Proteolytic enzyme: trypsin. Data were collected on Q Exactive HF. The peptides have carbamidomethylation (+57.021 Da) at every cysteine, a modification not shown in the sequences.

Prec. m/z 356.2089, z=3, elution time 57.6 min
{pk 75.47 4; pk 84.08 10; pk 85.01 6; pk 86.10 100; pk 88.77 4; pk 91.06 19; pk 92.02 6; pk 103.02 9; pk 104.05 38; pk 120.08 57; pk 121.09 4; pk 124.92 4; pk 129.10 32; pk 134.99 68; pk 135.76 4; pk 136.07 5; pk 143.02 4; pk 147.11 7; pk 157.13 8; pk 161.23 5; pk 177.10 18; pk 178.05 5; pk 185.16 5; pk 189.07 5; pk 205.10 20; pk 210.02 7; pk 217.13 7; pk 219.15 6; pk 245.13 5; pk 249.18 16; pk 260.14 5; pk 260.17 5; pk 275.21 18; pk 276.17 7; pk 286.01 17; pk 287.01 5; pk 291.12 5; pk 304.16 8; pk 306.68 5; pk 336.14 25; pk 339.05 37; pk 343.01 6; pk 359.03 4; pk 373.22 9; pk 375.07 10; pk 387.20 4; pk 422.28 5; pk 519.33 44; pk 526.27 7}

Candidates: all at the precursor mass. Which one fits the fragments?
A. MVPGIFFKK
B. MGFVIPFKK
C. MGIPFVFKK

MGFVIPFKK, choice B. Number of matched b and y ions: 3 for A, 7 for B and 4 for C.

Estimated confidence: 99%
Ions assigned:
- 84.08: immonium K-NH3
- 86.10: immonium L/I
- 104.05: immonium M
- 120.08: immonium F
- 129.10: y1-H2O
- 147.11: y1
- 177.10: GF-CO internal
- 189.07: b2
- 205.10: GF internal
- 217.13: PF-CO internal
- 245.13: PF internal
- 260.17: y4++
- 275.21: y2
- 276.17: FK internal
- 304.16: GFV internal
- 336.14: b3
- 373.22: PFK internal
- 422.28: y3
- 519.33: y4